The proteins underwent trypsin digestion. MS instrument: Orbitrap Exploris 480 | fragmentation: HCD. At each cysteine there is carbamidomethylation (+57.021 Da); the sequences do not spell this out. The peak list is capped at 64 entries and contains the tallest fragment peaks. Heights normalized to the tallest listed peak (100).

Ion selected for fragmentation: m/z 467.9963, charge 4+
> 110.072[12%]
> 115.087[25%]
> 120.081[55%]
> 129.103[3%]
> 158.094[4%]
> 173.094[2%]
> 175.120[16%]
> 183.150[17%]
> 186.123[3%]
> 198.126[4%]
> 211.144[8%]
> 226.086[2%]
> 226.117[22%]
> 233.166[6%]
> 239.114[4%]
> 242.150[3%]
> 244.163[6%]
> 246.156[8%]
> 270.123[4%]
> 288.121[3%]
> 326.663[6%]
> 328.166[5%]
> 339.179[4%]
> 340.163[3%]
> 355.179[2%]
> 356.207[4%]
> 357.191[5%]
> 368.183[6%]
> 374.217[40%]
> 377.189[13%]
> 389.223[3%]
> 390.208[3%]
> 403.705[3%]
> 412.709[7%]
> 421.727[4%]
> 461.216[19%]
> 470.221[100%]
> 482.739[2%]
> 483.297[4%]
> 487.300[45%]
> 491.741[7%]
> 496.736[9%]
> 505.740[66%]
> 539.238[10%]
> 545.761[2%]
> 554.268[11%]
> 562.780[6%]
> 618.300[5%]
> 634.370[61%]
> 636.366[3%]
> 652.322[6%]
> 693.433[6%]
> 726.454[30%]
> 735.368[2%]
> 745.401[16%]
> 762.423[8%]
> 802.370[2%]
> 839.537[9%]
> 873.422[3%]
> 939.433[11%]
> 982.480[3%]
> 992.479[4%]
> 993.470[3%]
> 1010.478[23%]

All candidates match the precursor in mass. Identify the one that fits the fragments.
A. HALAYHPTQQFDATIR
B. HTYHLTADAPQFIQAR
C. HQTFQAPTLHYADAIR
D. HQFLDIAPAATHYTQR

HTYHLTADAPQFIQAR (B). Matched b and y ion counts: 1 for A, 19 for B, 1 for C and 1 for D.

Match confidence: 0.90
Peak labels: imm(H) 110.072, imm(F) 120.081, y_1-NH3 158.094, int. TA 173.094, y_1 175.120, b_2 239.114, int. IQ 242.150, y_2 246.156, b_4²⁺ 270.123, int. TAD 288.121, b_5²⁺ 326.663, y_3-H2O 356.207, y_3-NH3 357.191, b_6-H2O²⁺ 368.183, y_3 374.217, b_6²⁺ 377.189, int. QFI 389.223, b_7-H2O²⁺ 403.705, b_7²⁺ 412.709, y_7-NH3²⁺ 421.727, b_8-H2O²⁺ 461.216, b_8²⁺ 470.221, y_4 487.300, b_9-H2O²⁺ 496.736, b_9²⁺ 505.740, b_4 539.238, b_10²⁺ 554.268, b_11²⁺ 618.300, y_5 634.370, b_5 652.322, b_6-H2O 735.368, y_6-NH3 745.401, y_6 762.423, b_8 939.433, a_9 982.480, b_9 1010.478